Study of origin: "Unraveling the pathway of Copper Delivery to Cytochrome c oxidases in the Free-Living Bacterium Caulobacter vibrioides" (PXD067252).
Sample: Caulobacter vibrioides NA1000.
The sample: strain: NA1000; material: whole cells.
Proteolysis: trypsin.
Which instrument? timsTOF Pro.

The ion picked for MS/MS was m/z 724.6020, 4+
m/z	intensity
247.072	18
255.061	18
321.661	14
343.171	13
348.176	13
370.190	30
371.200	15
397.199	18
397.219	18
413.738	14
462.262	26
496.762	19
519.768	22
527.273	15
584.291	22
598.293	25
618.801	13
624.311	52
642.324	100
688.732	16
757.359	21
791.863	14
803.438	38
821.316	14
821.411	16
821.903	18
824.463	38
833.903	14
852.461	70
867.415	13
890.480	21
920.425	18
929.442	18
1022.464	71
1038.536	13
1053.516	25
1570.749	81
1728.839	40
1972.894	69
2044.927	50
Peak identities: 321.661 is b6(2+), 343.171 is b3, 370.190 is b7(2+), 519.768 is b10(2+), 527.273 is y10(2+), 584.291 is b11(2+), 618.801 is b12-18(2+), 624.311 is b6-18, 642.324 is b6, 757.359 is y14(2+), 803.438 is y8, 821.411 is y16(2+), 824.463 is a8, 852.461 is b8, 890.480 is y9, 920.425 is y18-18(2+), 929.442 is y18(2+), 1022.464 is y20(2+), 1038.536 is b10, 1053.516 is y10, 1570.749 is y15, 1728.839 is y17, 1972.894 is y19
Best match: EGRPTTPIADESAGTDMLYSSGTTGRPK (prob. 0.90)
Intensity explained: 72% | Bonds covered: 13 of 27 | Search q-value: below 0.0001 | From protein: Long-chain-fatty-acid--CoA ligase (CCNA_00993, A0A0H3C678) | Location: 140-167 | Taxon: Caulobacter vibrioides | Observed mass: 2894.379 Da